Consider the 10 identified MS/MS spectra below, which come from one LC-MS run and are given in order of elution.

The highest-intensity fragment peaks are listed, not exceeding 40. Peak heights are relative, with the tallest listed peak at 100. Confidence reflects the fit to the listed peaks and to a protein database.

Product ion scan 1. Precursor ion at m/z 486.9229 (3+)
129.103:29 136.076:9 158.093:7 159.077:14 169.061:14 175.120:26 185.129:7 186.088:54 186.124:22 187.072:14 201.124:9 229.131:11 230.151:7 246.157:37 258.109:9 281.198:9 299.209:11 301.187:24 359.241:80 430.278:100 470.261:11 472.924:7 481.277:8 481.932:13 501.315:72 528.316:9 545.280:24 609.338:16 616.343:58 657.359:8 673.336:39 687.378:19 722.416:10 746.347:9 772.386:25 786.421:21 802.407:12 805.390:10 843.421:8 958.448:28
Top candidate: GKITQEDADAAIAR
Estimated confidence: near certain
PTMs: none
Precursor error: -0.4 ppm
Intensity explained: 65%
Peaks accounted for:
- y(1)-NH3, 158.093
- internal DA-CO, 159.077
- y(1), 175.120
- internal AI, 185.129
- b(2), 186.124
- internal DA, 187.072
- y(2)-NH3, 229.131
- y(2), 246.157
- internal QE, 258.109
- b(3)-H2O, 281.198
- b(3), 299.209
- y(3), 359.241
- y(4), 430.278
- y(5), 501.315
- b(5), 528.316
- y(6), 616.343
- b(6), 657.359
- y(7), 687.378
- b(7), 772.386
- y(8), 802.407
- b(8), 843.421
- b(9), 958.448
Apparently also in the isolation window: GQIGAPM(ox)PGK/2 at m/z 486.25, with b(2) 186.088, y(3) 301.187, y(5) 545.280, y(7) 673.336, y(8) 786.421

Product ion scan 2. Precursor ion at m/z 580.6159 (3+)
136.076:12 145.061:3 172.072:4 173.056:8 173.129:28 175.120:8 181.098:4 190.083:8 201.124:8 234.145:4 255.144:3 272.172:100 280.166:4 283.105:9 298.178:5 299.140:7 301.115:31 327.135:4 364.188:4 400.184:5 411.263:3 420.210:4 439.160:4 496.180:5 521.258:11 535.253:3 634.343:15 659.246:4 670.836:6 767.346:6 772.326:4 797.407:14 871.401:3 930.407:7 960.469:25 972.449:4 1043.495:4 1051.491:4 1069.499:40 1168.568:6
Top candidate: DGQVPTVLYGHGEDPR
Estimated confidence: near certain
PTMs: none
Precursor error: -0.9 ppm
Intensity explained: 51%
Peaks accounted for:
- Imm-Y, 136.076
- a(2), 145.061
- b(2), 173.056
- y(1), 175.120
- y(2)-NH3, 255.144
- y(2), 272.172
- internal VPT-H2O, 280.166
- b(3)-H2O, 283.105
- internal VPT, 298.178
- b(3), 301.115
- b(4), 400.184
- internal PTVL, 411.263
- internal HGED, 439.160
- y(12)++, 670.836
- y(7), 767.346
- y(8), 930.407
- y(9), 1043.495
Apparently also in the isolation window: SIYYITGESK/2 at m/z 580.79, with b(2) 201.124, y(2) 234.145, b(3) 364.188, y(4) 420.210, y(5) 521.258, y(6) 634.343, y(7) 797.407, y(8) 960.469

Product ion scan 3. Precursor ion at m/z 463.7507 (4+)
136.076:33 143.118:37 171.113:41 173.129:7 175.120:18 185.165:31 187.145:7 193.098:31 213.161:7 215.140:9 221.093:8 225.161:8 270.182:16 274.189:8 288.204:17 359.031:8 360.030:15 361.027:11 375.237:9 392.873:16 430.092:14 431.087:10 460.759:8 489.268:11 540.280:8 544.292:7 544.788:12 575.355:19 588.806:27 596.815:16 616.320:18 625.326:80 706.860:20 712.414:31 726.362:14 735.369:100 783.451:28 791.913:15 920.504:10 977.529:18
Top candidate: VAVIGYGSQGHAHSLSLR
Estimated confidence: near certain
PTMs: none
Precursor error: -0.8 ppm
Intensity explained: 81%
Peaks accounted for:
- Imm-Y, 136.076
- a(2), 143.118
- b(2), 171.113
- y(1), 175.120
- internal VI-CO, 185.165
- internal GY-CO, 193.098
- internal VI, 213.161
- internal GY, 221.093
- b(3), 270.182
- y(2), 288.204
- y(3), 375.237
- y(8)++, 460.759
- y(9)++, 489.268
- y(10)-H2O++, 544.292
- y(10)-NH3++, 544.788
- y(5), 575.355
- y(11)++, 596.815
- y(12)-H2O++, 616.320
- y(12)++, 625.326
- y(13)++, 706.860
- y(6), 712.414
- y(14)-H2O++, 726.362
- y(14)++, 735.369
- y(7), 783.451
- y(15)++, 791.913
- y(8), 920.504
- y(9), 977.529

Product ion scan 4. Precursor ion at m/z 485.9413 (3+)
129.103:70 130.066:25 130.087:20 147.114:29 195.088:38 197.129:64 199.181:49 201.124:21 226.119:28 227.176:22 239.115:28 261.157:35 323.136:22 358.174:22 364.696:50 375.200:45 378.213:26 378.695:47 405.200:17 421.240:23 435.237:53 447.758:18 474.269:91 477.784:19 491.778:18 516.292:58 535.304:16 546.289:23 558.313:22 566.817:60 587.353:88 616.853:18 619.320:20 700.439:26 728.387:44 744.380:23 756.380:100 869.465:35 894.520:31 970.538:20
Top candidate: (pyro)-QLVTHGHLLVNNK
Estimated confidence: near certain
PTMs: cyclisation to pyroglutamate on the N-terminus
Precursor error: +1.8 ppm
Intensity explained: 79%
Peaks accounted for:
- y(1)-H2O, 129.103
- y(1)-NH3, 130.087
- y(1), 147.114
- internal HG, 195.088
- a(2), 197.129
- internal LL-CO, 199.181
- internal VT, 201.124
- internal LL, 227.176
- internal TH, 239.115
- y(2), 261.157
- y(3)-NH3, 358.174
- y(3), 375.200
- y(10)+++, 378.213
- b(7)++, 378.695
- b(8)++, 435.237
- y(8)++, 447.758
- y(4), 474.269
- b(9)++, 491.778
- y(9)++, 516.292
- y(10)++, 566.817
- y(5), 587.353
- b(6), 619.320
- y(6), 700.439
- a(7), 728.387
- b(7), 756.380
- b(8), 869.465
- y(8), 894.520

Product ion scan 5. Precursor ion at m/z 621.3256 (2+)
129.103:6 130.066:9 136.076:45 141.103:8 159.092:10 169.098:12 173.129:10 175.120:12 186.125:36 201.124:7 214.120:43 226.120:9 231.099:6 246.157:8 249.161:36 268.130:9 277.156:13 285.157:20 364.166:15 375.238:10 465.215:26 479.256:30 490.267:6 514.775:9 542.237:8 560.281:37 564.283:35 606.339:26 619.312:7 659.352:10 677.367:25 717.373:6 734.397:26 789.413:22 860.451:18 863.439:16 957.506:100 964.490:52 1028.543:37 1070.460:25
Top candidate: NVAPAGLEDSLR
Estimated confidence: near certain
PTMs: none
Precursor error: -3.6 ppm
Intensity explained: 48%
Peaks accounted for:
- internal AP-CO, 141.103
- internal AP, 169.098
- internal SL-CO, 173.129
- y(1), 175.120
- a(2), 186.125
- internal SL, 201.124
- b(2), 214.120
- internal PAG, 226.120
- b(3)-NH3, 268.130
- b(3), 285.157
- y(3), 375.238
- y(9)++, 479.256
- y(4), 490.267
- y(10)++, 514.775
- y(5), 619.312
- y(7), 789.413
- y(8), 860.451
- y(9), 957.506
- y(10), 1028.543

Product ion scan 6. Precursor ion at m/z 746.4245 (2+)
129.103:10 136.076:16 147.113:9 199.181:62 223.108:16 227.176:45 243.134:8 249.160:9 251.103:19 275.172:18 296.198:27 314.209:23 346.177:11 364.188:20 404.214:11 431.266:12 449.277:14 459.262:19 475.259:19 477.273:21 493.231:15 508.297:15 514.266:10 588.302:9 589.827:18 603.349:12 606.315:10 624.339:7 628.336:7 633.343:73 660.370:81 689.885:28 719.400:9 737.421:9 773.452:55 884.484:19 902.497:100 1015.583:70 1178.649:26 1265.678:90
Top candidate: ILSYIEIGKAEGAK
Estimated confidence: near certain
PTMs: none
Precursor error: +0.0 ppm
Intensity explained: 93%
Peaks accounted for:
- y(1)-H2O, 129.103
- Imm-Y, 136.076
- y(1), 147.113
- a(2), 199.181
- internal SY-CO, 223.108
- b(2), 227.176
- internal IE, 243.134
- internal SY, 251.103
- y(3), 275.172
- b(3)-H2O, 296.198
- b(3), 314.209
- internal LSY-H2O, 346.177
- internal LSY, 364.188
- y(4), 404.214
- a(4), 449.277
- b(4)-H2O, 459.262
- b(4), 477.273
- internal SYIE, 493.231
- y(10)++, 508.297
- y(11)++, 589.827
- y(6), 603.349
- y(12)-H2O++, 624.339
- y(12)++, 633.343
- y(7), 660.370
- y(13)++, 689.885
- b(6), 719.400
- p-H2O++, 737.421
- y(8), 773.452
- y(9)-H2O, 884.484
- y(9), 902.497
- y(10), 1015.583
- y(11), 1178.649
- y(12), 1265.678

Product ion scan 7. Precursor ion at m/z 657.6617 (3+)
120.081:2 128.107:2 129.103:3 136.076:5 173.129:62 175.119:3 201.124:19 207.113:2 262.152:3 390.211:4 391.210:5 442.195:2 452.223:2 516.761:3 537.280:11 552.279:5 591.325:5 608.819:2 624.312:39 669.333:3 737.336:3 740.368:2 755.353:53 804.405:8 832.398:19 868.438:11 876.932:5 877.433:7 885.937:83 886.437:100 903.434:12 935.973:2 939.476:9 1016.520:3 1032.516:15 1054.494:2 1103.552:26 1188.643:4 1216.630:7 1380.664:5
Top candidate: TVYARPGTADAIMSFQSR
Estimated confidence: near certain
PTMs: none
Precursor error: -2.4 ppm
Intensity explained: 91%
Peaks accounted for:
- Imm-F, 120.081
- Imm-Y, 136.076
- a(2), 173.129
- y(1), 175.119
- b(2), 201.124
- y(2), 262.152
- y(3), 390.211
- internal YAR, 391.210
- internal PGTAD, 442.195
- b(10)++, 516.761
- y(4), 537.280
- b(11)++, 552.279
- b(5), 591.325
- b(12)++, 608.819
- y(5), 624.312
- y(6)-H2O, 737.336
- y(6), 755.353
- y(15)++, 804.405
- y(7), 868.438
- y(16)-H2O++, 876.932
- y(16)-H2O++ M+1, 877.433
- y(16)++, 885.937
- y(16)++ M+1, 886.437
- y(8), 939.476
- b(10), 1032.516
- y(9), 1054.494
- b(11), 1103.552
- a(12), 1188.643
- b(12), 1216.630
- y(13), 1380.664

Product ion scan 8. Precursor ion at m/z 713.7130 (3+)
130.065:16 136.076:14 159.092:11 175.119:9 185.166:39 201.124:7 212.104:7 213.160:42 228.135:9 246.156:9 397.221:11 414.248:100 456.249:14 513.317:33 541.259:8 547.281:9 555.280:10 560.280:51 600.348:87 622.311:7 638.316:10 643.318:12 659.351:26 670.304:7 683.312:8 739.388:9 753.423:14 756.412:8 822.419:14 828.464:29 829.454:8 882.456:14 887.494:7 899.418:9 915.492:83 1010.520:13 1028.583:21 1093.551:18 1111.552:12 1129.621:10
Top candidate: IVAGDPSLEQTLSDLSVPAAR
Estimated confidence: near certain
PTMs: none
Precursor error: -2.2 ppm
Intensity explained: 71%
Peaks accounted for:
- y(1), 175.119
- a(2), 185.166
- internal SL, 201.124
- b(2), 213.160
- internal VAG, 228.135
- y(2), 246.156
- y(4)-NH3, 397.221
- y(4), 414.248
- b(5), 456.249
- y(5), 513.317
- internal PSLEQ, 555.280
- y(6), 600.348
- b(8), 753.423
- y(8), 828.464
- b(9), 882.456
- y(9), 915.492
- b(10), 1010.520
- y(10), 1028.583
- b(11)-H2O, 1093.551
- b(11), 1111.552
- y(11), 1129.621

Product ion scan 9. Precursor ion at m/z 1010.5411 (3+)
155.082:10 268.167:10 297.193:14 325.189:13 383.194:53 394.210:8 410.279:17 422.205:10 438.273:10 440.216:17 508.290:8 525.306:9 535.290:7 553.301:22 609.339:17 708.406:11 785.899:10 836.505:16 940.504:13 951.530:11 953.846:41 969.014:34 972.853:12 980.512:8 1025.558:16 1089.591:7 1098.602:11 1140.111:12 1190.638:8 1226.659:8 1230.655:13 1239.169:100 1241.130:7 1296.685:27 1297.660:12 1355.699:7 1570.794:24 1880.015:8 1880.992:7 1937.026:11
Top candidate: IGPGLDPTTQLGPLVSQEQFDKVTGYLR
Estimated confidence: near certain
PTMs: none
Precursor error: +4.8 ppm
Intensity explained: 89%
Peaks accounted for:
- internal GP, 155.082
- b(3), 268.167
- a(4), 297.193
- b(4), 325.189
- internal PGLD, 383.194
- a(5), 410.279
- b(5), 438.273
- y(4), 508.290
- a(6), 525.306
- b(6)-H2O, 535.290
- b(6), 553.301
- y(5), 609.339
- y(6), 708.406
- y(13)++, 785.899
- y(7), 836.505
- y(16)++, 940.504
- y(8), 951.530
- y(26)+++, 953.846
- y(17)++, 969.014
- y(27)+++, 972.853
- b(10), 980.512
- y(18)++, 1025.558
- y(19)++, 1089.591
- y(9), 1098.602
- y(20)++, 1140.111
- y(21)++, 1190.638
- y(10), 1226.659
- y(22)++, 1239.169
- y(23)++, 1296.685
- y(11), 1355.699
- y(13), 1570.794
- y(16), 1880.015
- y(17), 1937.026

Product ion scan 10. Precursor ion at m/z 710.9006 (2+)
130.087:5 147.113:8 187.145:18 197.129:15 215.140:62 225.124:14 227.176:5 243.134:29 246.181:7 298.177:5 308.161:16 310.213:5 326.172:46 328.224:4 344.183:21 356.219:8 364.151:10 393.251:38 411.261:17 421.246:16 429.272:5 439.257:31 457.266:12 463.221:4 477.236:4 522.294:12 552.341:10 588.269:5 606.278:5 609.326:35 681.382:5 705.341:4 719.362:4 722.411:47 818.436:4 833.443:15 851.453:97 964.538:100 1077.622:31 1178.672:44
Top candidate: ELTLLELSEFVK
Estimated confidence: near certain
PTMs: none
Precursor error: +0.4 ppm
Intensity explained: 87%
Peaks accounted for:
- y(1)-NH3, 130.087
- y(1), 147.113
- a(2), 215.140
- b(2)-H2O, 225.124
- internal LL, 227.176
- b(2), 243.134
- y(2), 246.181
- internal LTL-H2O, 310.213
- b(3)-H2O, 326.172
- internal LTL, 328.224
- b(3), 344.183
- internal LLE, 356.219
- internal SEF, 364.151
- y(3), 393.251
- a(4), 429.272
- b(4)-H2O, 439.257
- b(4), 457.266
- internal SEFV, 463.221
- internal LSEF, 477.236
- y(4), 522.294
- b(5)-H2O, 552.341
- y(5), 609.326
- b(6)-H2O, 681.382
- y(6), 722.411
- y(7)-H2O, 833.443
- y(7), 851.453
- y(8), 964.538
- y(9), 1077.622
- y(10), 1178.672

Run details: Proteolysis was carried out with trypsin. Which instrument and fragmentation? Q Exactive and HCD.